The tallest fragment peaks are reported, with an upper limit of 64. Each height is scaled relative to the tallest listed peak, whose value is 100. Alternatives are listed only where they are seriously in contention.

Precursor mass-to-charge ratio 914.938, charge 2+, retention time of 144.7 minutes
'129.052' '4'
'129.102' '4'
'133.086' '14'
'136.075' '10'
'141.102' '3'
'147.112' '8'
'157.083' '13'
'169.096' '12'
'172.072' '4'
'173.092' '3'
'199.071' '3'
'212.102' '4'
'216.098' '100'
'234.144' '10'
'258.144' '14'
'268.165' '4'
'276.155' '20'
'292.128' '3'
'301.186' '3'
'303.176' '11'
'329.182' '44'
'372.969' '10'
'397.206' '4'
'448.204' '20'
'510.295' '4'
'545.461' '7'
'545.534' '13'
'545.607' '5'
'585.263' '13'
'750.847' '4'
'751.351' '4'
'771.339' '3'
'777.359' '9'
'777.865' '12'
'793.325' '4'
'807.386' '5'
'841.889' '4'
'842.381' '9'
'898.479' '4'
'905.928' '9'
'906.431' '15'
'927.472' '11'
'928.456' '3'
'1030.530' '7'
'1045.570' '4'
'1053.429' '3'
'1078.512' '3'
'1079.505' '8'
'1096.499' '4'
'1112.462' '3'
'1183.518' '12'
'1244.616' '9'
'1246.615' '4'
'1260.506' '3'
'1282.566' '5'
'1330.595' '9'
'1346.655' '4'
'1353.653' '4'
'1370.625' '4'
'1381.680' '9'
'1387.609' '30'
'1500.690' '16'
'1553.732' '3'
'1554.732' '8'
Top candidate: not identified
Measured neutral mass: 1827.861 Da

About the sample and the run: Organism of origin: Arabidopsis thaliana. 10-day-old seedlings formaldehyde cross-linked; nuclei isolated, chromatin sonicated; anti-GFP immunoprecipitation; glycine elution, trypsin digestion; nanoLC (UltiMate 3000, 2 h gradient) on Q Exactive. The sample was digested using trypsin. Fragment spectra were generated by HCD and measured on Q Exactive.